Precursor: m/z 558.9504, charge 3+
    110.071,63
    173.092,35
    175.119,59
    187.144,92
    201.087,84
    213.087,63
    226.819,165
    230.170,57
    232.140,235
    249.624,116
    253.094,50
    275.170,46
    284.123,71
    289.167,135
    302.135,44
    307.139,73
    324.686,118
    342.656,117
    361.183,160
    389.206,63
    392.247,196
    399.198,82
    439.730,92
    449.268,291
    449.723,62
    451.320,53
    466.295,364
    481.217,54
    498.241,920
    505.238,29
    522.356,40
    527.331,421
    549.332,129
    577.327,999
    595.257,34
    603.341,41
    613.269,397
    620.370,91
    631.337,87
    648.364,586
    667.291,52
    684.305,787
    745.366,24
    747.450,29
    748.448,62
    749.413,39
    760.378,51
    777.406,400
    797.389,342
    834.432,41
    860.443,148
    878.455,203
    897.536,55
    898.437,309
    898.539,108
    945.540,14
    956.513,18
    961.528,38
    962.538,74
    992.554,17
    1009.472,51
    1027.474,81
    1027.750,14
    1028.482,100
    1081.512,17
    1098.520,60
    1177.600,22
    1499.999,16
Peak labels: 110.071 [imm H], 173.092 [int AE-28], 175.119 [y1], 201.087 [int AE], 232.140 [y2], 249.624 [y4^2], 253.094 [int DH], 284.123 [int AET-18], 302.135 [int AET], 307.139 [y5^2], 342.656 [y6^2], 361.183 [y3], 392.247 [b1], 399.198 [y7^2], 449.268 [b2], 449.723 [y8^2], 481.217 [y4-17], 498.241 [y4], 505.238 [y9-18^2], 549.332 [a3], 577.327 [b3], 595.257 [y5-18], 613.269 [y5], 620.370 [a4], 631.337 [b4-17], 648.364 [b4], 684.305 [y6], 749.413 [a5], 760.378 [b5-17], 777.406 [b5], 797.389 [y7], 860.443 [b6-18], 878.455 [b6], 898.437 [y8], 1009.472 [y9-18], 1027.474 [y9], 1028.482 [y9 M+1], 1098.520 [y10], 1177.600 [b9]
Top hit: (+304.21)-SGQAETLADHEGR, probability 99%
PTMs: a TMTpro tag on the N-terminus; Molecular formula: C62[13C]7H112N20[15N]2O26; Theoretical neutral mass: 1673.8294 Da

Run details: The protease here was trypsin. The experiment used Orbitrap Fusion Lumos as its mass spectrometer.